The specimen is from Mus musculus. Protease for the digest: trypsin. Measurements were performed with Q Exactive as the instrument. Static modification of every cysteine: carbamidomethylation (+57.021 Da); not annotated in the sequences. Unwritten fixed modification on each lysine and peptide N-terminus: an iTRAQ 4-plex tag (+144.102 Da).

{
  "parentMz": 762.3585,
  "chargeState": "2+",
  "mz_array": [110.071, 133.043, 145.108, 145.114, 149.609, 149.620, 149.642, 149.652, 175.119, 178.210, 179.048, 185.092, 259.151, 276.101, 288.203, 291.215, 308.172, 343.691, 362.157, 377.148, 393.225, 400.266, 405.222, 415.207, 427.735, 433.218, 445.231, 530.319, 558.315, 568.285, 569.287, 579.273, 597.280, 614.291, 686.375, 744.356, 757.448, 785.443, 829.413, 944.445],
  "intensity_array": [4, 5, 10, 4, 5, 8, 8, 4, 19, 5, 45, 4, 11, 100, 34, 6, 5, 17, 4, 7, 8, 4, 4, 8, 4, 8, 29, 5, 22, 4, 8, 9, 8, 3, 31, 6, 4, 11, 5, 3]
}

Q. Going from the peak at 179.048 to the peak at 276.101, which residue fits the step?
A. A difference of 97.053 is observed; it matches proline (P), residue mass 97.053.

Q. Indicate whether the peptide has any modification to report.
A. No, none.

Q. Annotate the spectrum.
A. 179.048 -> y(1) +C, 276.101 -> y(2) +P, 377.148 -> y(3) +T, 308.172 -> b(1) +Y, 445.231 -> b(2) +H, 558.315 -> b(3) +I, 686.375 -> b(4) +Q, 785.443 -> b(5) +V, 393.225 -> b(5) 2+, 530.319 -> a(3), 757.448 -> a(5), 110.071 -> imm H, 133.043 -> imm C(cam), 145.108 -> intact tag

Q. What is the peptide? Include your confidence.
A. YHIQVCTTTPC
How sure: confident, 99%

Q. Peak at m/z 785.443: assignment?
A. The peak at m/z 785.443 belongs to b(5), i.e. the first 5 residues (YHIQV), charge 1+.